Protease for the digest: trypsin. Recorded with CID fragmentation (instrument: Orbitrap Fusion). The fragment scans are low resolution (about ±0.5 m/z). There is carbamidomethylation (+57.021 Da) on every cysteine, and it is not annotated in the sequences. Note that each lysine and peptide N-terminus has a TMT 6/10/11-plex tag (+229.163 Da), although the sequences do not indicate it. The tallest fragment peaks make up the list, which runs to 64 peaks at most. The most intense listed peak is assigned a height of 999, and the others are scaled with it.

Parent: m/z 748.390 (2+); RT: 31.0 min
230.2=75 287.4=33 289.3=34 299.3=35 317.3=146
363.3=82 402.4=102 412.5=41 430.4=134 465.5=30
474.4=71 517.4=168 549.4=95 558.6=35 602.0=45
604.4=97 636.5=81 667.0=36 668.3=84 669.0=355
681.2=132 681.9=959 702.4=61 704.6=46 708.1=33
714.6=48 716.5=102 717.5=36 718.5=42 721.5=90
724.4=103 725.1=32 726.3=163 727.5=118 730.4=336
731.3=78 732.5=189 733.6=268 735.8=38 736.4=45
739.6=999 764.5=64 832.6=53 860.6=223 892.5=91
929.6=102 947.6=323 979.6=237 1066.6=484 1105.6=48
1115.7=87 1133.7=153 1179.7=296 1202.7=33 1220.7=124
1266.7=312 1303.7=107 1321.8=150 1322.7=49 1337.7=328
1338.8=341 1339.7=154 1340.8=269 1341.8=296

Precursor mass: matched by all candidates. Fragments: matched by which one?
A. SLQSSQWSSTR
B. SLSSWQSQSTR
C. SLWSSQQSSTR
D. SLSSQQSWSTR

SLSSQQSWSTR, option D. Per candidate, the matched b and y ions number 13 for A, 13 for B, 9 for C and 18 for D.

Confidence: 0.99
Assigned peaks: 289.3 [a1] | 317.3 [b1] | 363.3 [y3] | 402.4 [a2] | 430.4 [b2] | 517.4 [b3] | 549.4 [y4] | 604.4 [b4] | 636.5 [y5] | 704.6 [a5] | 714.6 [b5-H2O] | 732.5 [b5] | 739.6 [prec-H2O(2+)] | 764.5 [y6] | 832.6 [a6] | 860.6 [b6] | 892.5 [y7] | 929.6 [b7-H2O] | 947.6 [b7] | 979.6 [y8] | 1066.6 [y9] | 1115.7 [b8-H2O] | 1133.7 [b8] | 1179.7 [y10] | 1202.7 [b9-H2O] | 1220.7 [b9] | 1303.7 [b10-H2O] | 1321.8 [b10] | 1322.7 [b10 iso1]